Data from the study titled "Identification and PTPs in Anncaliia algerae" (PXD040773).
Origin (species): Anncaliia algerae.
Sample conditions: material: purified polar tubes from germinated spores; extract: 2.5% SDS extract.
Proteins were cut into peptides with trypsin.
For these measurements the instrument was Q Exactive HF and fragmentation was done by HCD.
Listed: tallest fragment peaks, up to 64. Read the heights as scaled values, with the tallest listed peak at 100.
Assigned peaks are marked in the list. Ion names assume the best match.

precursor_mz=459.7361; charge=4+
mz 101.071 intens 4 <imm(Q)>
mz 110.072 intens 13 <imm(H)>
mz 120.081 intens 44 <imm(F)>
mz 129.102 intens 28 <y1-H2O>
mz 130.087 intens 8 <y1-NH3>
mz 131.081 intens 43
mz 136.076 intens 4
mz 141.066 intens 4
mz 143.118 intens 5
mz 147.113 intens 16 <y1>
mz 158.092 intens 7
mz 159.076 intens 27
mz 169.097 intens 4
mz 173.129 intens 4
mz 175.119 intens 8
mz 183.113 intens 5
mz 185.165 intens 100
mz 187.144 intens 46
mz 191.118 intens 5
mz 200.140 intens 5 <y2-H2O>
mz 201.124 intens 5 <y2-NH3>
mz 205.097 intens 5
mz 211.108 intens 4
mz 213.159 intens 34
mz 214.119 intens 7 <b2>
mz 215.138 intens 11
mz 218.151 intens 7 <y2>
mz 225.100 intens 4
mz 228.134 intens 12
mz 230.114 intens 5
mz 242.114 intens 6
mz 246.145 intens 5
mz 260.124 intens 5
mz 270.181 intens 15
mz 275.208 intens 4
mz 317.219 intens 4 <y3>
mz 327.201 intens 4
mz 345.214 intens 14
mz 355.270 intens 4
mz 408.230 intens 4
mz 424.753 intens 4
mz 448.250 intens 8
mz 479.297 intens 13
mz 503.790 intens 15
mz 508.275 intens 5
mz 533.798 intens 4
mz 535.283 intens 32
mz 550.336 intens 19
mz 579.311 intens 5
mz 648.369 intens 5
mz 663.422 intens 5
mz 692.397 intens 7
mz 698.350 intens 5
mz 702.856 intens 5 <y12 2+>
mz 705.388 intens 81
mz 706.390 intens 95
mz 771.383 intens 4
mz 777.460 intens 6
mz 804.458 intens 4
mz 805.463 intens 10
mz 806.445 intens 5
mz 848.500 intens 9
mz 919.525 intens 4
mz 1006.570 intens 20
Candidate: VNAFDSHPC[Carbamidomethyl]HIQIVAK
ID confidence: fairly confident, 90%
Mods: carbamidomethylation on C9 | Chemical formula: C81H126N24O23S | Mass error: +0.2 ppm | Intensity explained: 16% | Species: Anncaliia algerae | Measured neutral mass: 1834.915 Da